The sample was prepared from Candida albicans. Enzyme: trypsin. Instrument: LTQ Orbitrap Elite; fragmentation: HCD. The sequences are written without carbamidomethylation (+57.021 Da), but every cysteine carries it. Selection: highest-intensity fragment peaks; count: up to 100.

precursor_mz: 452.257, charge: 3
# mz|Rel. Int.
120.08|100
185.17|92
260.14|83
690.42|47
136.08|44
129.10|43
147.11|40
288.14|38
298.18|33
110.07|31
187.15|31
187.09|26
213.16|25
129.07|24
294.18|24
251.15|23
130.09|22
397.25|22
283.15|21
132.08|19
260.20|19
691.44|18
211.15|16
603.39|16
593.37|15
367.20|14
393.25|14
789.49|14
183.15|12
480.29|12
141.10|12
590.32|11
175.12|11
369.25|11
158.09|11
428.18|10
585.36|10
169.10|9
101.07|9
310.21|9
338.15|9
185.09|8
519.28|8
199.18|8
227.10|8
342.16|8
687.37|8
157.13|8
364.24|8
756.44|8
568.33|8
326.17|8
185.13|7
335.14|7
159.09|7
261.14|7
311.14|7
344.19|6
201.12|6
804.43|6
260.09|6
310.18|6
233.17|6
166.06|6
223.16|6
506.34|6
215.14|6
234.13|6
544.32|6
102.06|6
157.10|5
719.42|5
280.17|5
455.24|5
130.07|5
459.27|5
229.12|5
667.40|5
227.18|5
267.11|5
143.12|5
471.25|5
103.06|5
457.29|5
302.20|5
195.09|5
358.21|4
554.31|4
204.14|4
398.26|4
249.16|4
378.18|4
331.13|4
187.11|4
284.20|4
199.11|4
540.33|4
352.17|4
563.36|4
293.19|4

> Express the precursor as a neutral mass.
Subtract 1.00728 from the m/z and multiply the result by 3: 1353.749 Da.

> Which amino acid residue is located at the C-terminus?
The residue is lysine (K).

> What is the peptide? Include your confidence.
LDWLHSPLVFK - 98%

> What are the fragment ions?
110.07 imm H; 120.08 imm F; 129.10 y1-18; 130.09 y1-17; 147.11 y1; 159.09 imm W; 201.12 a2; 229.12 b2; 280.17 internal SPL-18; 294.18 y2; 298.18 internal SPL; 302.20 y5^2; 310.21 internal PLV; 393.25 y3; 397.25 internal SPLV; 457.29 internal PLVF; 506.34 y4; 603.39 y5; 690.42 y6

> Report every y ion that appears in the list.
y1, y2, y3, y4, y5 and y6.

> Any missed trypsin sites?
There are none.